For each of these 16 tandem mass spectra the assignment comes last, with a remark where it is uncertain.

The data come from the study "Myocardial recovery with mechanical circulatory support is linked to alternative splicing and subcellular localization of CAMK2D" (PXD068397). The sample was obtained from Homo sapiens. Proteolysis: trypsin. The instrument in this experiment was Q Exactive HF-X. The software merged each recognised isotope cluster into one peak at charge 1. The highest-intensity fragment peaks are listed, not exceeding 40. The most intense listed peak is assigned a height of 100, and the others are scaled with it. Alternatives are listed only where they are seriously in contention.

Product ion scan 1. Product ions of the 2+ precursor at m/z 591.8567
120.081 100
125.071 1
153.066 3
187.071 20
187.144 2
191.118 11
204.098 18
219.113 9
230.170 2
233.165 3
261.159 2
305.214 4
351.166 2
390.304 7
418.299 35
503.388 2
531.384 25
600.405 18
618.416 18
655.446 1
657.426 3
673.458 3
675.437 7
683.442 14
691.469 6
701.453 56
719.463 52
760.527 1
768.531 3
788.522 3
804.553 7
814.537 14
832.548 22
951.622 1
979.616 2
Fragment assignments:
120.081	Imm-F
187.071	y2-NH3
191.118	FA-CO internal
204.098	y2
219.113	FA internal
233.165	LF-CO internal
261.159	LF internal
305.214	whole tag
351.166	y3
390.304	a1
418.299	b1
503.388	a2
531.384	b2
600.405	b3-H2O
618.416	b3
691.469	a4
701.453	b4-H2O
719.463	b4
804.553	a5
814.537	b5-H2O
832.548	b5
951.622	a6
979.616	b6
Top hit: (tmtpro)-LLSTLFAN
Confidence in the match: confident

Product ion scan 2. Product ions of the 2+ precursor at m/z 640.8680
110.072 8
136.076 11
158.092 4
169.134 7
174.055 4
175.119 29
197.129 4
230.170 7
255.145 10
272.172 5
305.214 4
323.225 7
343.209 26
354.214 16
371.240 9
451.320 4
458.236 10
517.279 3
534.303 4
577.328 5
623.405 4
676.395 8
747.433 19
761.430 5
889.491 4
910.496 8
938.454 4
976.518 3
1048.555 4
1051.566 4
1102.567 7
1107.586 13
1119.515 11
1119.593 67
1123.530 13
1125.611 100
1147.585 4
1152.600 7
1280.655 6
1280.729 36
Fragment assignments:
136.076	Imm-Y
158.092	y1-NH3
175.119	y1
305.214	whole tag
354.214	y3-NH3
371.240	y3
517.279	y4-NH3
534.303	y4
577.328	b3
676.395	b4
747.433	b5
761.430	y7
889.491	y8
910.496	b6
1280.729	parent
Top hit: (tmtpro)-SQGVAYPVR
Confidence in the match: confident

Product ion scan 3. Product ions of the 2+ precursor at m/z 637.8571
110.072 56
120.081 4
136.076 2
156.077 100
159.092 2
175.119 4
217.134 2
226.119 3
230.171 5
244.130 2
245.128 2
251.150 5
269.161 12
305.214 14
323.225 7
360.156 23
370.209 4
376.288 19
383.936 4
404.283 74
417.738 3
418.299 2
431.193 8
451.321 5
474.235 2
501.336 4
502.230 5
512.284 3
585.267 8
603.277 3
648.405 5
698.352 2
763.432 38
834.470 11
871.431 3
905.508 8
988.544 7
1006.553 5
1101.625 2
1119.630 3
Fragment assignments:
110.072	Imm-H
120.081	Imm-F
156.077	y1
217.134	PF-CO internal
226.119	AAT-H2O internal
244.130	AAT internal
245.128	PF internal
251.150	y2-H2O
269.161	y2
305.214	whole tag
360.156	PFD internal
370.209	y3
376.288	a1
404.283	b1
431.193	PFDA internal
501.336	b2
502.230	PFDAA internal
512.284	y5
603.277	PFDAAT internal
648.405	b3
763.432	b4
834.470	b5
871.431	y8
905.508	b6
988.544	b7-H2O
1006.553	b7
1101.625	b8-H2O
1119.630	b8
Top hit: (tmtpro)-VPFDAATLH
Confidence in the match: confident

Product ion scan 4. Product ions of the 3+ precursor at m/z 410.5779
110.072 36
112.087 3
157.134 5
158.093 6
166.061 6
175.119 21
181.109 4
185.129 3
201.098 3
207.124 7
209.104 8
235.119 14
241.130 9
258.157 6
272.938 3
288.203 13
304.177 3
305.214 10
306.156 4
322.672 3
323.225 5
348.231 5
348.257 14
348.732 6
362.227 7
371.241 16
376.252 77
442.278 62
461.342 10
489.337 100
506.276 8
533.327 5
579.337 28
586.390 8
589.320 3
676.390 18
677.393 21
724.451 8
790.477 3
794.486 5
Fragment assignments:
112.087	Imm-R-NH3
158.093	y1-NH3
175.119	y1
288.203	y2
305.214	whole tag
348.257	a1
371.241	y3-CH4SO
376.252	b1
794.486	b5
Top hit: (tmtpro)-ATGFIM(ox)LR with an M+1 precursor
Confidence in the match: unlikely
Alternatives: (tmtpro)-AVYVGM(ox)LR with an M+1 precursor - unlikely
More than one sequence is compatible with the scan.

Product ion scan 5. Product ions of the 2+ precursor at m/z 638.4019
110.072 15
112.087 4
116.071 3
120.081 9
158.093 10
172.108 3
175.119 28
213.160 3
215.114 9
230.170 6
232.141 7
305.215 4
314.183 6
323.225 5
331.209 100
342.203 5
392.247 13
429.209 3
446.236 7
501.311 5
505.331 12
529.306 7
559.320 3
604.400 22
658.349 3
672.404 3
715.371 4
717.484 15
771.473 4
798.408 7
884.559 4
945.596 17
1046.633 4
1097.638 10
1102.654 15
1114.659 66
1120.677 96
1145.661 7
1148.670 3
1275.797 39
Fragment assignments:
112.087	Imm-R-NH3
158.093	y1-NH3
175.119	y1
213.160	LV internal
215.114	y2-NH3
232.141	y2
305.215	whole tag
314.183	y3-NH3
331.209	y3
342.203	LLD internal
392.247	b1
429.209	y4-NH3
446.236	y4
505.331	b2
559.320	y5
604.400	b3
672.404	y6
717.484	b4
771.473	y7
884.559	y8
945.596	b6
1275.797	parent
Top hit: (tmtpro)-SLVLLDVGR
Confidence in the match: confident

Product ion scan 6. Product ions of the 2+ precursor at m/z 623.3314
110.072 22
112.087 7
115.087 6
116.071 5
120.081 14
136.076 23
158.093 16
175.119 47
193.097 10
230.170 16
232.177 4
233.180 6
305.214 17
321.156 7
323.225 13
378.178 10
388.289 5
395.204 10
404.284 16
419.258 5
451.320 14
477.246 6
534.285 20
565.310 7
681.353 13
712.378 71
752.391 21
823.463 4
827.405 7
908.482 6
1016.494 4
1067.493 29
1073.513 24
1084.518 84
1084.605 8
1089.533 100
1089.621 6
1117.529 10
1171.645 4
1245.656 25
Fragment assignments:
112.087	Imm-R-NH3
120.081	Imm-F
136.076	Imm-Y
158.093	y1-NH3
175.119	y1
305.214	whole tag
321.156	y2-NH3
378.178	y3-NH3
395.204	y3
419.258	b1
477.246	y4-NH3
534.285	b2
565.310	y5
681.353	b3
712.378	y6
752.391	b4
827.405	y7
908.482	b6
1245.656	parent
Top hit: (tmtpro)-NN(deam)FAVGYR
Confidence in the match: confident

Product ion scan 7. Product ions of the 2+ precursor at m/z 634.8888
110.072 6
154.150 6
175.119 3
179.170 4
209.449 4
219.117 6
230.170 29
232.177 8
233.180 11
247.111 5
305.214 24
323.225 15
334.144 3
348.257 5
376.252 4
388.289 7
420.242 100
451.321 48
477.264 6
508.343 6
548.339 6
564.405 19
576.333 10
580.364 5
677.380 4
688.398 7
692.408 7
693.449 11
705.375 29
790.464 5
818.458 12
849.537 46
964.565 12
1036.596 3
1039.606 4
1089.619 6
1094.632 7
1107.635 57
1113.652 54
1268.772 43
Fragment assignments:
175.119	y1
548.339	a2
576.333	b2
677.380	b3
692.408	y5
Top hit: (tmtpro)-DRTRFIR with an M+1 precursor
Confidence in the match: possible

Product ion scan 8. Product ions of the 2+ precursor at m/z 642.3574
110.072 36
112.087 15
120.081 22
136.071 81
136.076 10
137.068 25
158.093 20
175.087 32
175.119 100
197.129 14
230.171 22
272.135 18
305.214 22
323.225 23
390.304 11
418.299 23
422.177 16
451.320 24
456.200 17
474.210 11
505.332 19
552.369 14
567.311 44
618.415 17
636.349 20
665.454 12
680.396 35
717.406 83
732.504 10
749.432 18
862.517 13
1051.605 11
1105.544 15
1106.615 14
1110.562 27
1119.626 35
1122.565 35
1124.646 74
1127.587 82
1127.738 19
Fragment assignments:
112.087	Imm-R-NH3
120.081	Imm-F
158.093	y1-NH3
175.119	y1
272.135	y2-NH3
305.214	whole tag
474.210	y3-NH3
567.311	b2
680.396	b3
717.406	y5
Top hit: (tmtpro)-FDLIW(ox)NR
Confidence in the match: unlikely

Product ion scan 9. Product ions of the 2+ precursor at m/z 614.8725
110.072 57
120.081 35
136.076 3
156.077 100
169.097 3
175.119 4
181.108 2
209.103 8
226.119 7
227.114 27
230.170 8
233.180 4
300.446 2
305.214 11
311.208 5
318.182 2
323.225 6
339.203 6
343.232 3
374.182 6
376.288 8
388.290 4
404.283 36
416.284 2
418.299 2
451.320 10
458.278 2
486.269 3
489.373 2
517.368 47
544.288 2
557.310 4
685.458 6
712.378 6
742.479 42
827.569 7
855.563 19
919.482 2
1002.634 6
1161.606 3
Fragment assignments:
110.072	Imm-H
120.081	Imm-F
156.077	y1
169.097	PA internal
209.103	y2-H2O
226.119	PAG internal
227.114	y2
305.214	whole tag
318.182	GLF internal
339.203	LPAG internal
374.182	y3
376.288	a1
404.283	b1
486.269	PAGLF internal
489.373	a2
517.368	b2
544.288	y5
557.310	PAGLFA internal
685.458	b4
712.378	y7
742.479	b5
827.569	a6
855.563	b6
1002.634	b7
Top hit: (tmtpro)-VLPAGLFAH
Confidence in the match: confident

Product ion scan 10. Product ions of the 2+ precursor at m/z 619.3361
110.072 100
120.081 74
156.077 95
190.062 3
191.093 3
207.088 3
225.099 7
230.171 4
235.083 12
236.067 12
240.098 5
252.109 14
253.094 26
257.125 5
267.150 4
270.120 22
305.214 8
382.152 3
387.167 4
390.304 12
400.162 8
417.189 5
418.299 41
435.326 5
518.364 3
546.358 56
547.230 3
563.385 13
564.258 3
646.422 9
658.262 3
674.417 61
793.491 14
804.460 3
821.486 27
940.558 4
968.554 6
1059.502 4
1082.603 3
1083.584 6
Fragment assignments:
110.072	Imm-H
120.081	Imm-F
156.077	y1
252.109	y2-H2O
253.094	y2-NH3
257.125	QQ internal
270.120	y2
305.214	whole tag
390.304	a1
400.162	y3-NH3
417.189	y3
418.299	b1
518.364	a2
546.358	b2
547.230	y4-NH3
564.258	y4
646.422	a3
674.417	b3
793.491	a4
804.460	b4-NH3
821.486	b4
940.558	a5
968.554	b5
1082.603	b6
Top hit: (tmtpro)-LQQFFNH
Confidence in the match: confident

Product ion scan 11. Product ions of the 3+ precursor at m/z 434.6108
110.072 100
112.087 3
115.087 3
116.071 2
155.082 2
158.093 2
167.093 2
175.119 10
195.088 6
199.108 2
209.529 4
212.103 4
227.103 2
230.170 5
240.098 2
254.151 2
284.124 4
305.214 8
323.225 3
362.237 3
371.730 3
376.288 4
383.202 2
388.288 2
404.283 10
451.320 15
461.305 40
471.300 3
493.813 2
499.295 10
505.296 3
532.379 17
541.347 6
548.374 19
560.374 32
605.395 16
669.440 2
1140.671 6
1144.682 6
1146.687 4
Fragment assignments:
110.072	Imm-H
155.082	GP internal
167.093	HG-CO internal
195.088	HG internal
305.214	whole tag
371.730	y4^2+
376.288	a1
404.283	b1
451.320	y1
461.305	b2
532.379	a3
548.374	y2
560.374	b3
605.395	y3
Top hit: (tmtpro)-VGVHGPK(tmtpro)
Confidence in the match: confident

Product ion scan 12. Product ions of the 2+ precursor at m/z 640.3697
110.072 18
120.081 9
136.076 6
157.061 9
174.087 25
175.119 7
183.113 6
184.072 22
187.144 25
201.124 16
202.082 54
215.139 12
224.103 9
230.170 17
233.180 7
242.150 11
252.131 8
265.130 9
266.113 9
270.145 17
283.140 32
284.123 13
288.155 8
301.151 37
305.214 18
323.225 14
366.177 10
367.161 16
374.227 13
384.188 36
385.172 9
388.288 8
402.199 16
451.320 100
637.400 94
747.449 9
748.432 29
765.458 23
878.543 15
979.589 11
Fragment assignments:
174.087	a2
183.113	VT-H2O internal
184.072	b2-H2O
187.144	TL-CO internal
201.124	VT internal
202.082	b2
215.139	TL internal
242.150	LQ internal
270.145	SVT-H2O internal
283.140	b3-H2O
284.123	b3-NH3
288.155	SVT internal
301.151	b3
305.214	whole tag
384.188	b4-H2O
385.172	b4-NH3
402.199	b4
451.320	y1
637.400	y2
747.449	y3-H2O
748.432	y3-NH3
765.458	y3
878.543	y4
979.589	y5
Top hit: NSVTLQWK(tmtpro)
Confidence in the match: confident

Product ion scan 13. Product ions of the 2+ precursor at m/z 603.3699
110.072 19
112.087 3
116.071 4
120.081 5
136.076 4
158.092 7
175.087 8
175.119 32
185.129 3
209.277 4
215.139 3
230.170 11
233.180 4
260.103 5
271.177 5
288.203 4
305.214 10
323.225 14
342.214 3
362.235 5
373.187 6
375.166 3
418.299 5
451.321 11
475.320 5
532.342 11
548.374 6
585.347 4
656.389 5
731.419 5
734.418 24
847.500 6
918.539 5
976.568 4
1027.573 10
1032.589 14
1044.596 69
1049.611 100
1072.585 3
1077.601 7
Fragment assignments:
112.087	Imm-R-NH3
158.092	y1-NH3
175.119	y1
271.177	y2-NH3
288.203	y2
305.214	whole tag
342.214	y3-NH3
362.235	b1
373.187	IGW(ox) internal
475.320	b2
532.342	b3
731.419	y6
734.418	b4
847.500	b5
918.539	b6
Top hit: (tmtpro)-GIGW(ox)LALR
Confidence in the match: probable

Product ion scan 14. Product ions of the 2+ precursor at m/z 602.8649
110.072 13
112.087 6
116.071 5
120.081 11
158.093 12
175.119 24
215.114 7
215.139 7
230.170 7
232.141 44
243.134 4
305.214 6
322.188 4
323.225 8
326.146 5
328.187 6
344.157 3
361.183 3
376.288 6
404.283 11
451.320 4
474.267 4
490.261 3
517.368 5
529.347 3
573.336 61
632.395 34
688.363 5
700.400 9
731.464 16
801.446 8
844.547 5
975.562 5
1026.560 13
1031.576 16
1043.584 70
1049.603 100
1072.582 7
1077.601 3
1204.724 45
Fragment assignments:
112.087	Imm-R-NH3
158.093	y1-NH3
175.119	y1
215.114	y2-NH3
215.139	LE-CO internal
232.141	y2
243.134	LE internal
305.214	whole tag
328.187	LDV internal
344.157	y3-NH3
361.183	y3
376.288	a1
404.283	b1
474.267	y4
517.368	b2
573.336	y5
632.395	b3
688.363	y6
731.464	b4
801.446	y7
844.547	b5
1204.724	parent
Top hit: (tmtpro)-VLDVLEGR
Confidence in the match: confident

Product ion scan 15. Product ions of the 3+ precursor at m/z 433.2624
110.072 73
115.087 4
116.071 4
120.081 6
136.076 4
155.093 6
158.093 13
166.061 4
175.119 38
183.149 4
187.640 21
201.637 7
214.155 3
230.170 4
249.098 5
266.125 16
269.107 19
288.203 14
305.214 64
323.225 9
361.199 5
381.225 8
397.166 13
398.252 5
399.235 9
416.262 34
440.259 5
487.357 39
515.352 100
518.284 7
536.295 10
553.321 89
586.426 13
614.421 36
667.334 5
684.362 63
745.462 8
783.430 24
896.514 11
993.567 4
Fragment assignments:
110.072	Imm-H
158.093	y1-NH3
175.119	y1
266.125	HQ internal
269.107	MH internal
288.203	y2
305.214	whole tag
397.166	MHQ internal
398.252	y3-H2O
399.235	y3-NH3
416.262	y3
487.357	a2
515.352	b2
536.295	y4-NH3
553.321	y4
586.426	a3
614.421	b3
667.334	y5-NH3
684.362	y5
745.462	b4
783.430	y6
896.514	y7
Top hit: (tmtpro)-PLVMHQLR
Confidence in the match: confident

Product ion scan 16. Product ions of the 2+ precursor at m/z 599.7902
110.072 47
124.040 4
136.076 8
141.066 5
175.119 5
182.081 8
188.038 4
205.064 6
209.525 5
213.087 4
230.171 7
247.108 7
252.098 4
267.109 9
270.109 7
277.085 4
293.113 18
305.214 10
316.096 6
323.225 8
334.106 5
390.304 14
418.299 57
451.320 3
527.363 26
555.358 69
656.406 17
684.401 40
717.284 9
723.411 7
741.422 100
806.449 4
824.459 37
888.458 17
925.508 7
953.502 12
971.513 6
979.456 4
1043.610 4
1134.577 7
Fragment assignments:
110.072	Imm-H
136.076	Imm-Y
182.081	y1
205.064	GM(ox) internal
267.109	HE internal
277.085	M(ox)E internal
293.113	y2-H2O
305.214	whole tag
316.096	EGM(ox)-H2O internal
334.106	EGM(ox) internal
390.304	a1
418.299	b1
527.363	a2
555.358	b2
656.406	a3
684.401	b3
717.284	y6-CH4SO
723.411	b4-H2O
741.422	b4
824.459	b5-CH4SO
888.458	b5
953.502	b6-CH4SO
Top hit: (tmtpro)-LHEGM(ox)EY
Confidence in the match: confident